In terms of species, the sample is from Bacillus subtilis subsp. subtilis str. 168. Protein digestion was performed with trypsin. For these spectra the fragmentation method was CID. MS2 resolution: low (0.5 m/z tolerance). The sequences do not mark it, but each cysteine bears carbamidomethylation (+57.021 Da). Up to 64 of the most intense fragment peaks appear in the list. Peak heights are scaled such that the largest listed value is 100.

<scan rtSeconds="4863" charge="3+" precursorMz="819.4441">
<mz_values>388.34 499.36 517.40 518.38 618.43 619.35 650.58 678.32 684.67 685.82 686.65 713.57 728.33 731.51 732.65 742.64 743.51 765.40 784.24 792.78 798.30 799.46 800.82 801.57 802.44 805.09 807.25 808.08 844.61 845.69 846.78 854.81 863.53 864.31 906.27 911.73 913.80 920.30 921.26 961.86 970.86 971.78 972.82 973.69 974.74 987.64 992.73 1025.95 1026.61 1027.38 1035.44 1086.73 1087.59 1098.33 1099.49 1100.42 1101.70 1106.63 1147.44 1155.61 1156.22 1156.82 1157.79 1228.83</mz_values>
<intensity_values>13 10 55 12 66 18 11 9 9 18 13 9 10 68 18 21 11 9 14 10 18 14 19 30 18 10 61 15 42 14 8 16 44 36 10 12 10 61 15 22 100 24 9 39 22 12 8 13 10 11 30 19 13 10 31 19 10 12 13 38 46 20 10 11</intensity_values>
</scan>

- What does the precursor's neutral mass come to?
  The neutral mass is 2455.310 Da, from (m/z − 1.00728) × 3.

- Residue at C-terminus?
  K, that is, lysine.

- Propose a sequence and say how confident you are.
  KDGEVTDEILQAALEIITEQLK
Estimated probability: 0.99

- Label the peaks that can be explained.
  388.34 = y_3; 517.40 = y_4; 618.43 = y_5; 731.51 = y_6; 844.61 = y_7; 973.69 = y_8; 1086.73 = y_9; 1157.79 = y_10; 1228.83 = y_11; 987.64 = b_9; 650.58 = b_12++; 742.64 = b_14++; 807.25 = b_15++; 863.53 = b_16++; 920.30 = b_17++; 970.86 = b_18++; 1035.44 = b_19++; 1099.49 = b_20++; 1155.61 = b_21++; 499.36 = y_4-H2O; 518.38 = y_4 M+1; 619.35 = y_5 M+1; 732.65 = y_6 M+1; 845.69 = y_7 M+1; 974.74 = y_8 M+1; 1087.59 = y_9 M+1

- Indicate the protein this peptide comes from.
  Uncharacterized HTH-type transcriptional regulator YqaE (yqaE, P45902), residues 88 to 109.

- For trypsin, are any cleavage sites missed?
  Total missed: 1 (after K1).

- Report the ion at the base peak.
  The identity of the m/z 970.86 peak is b_18++: the first 18 residues (KDGEVTDEILQAALEIIT), charge 2+.

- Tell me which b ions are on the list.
  b9, b12, b14, b15, b16, b17, b18, b19, b20 and b21.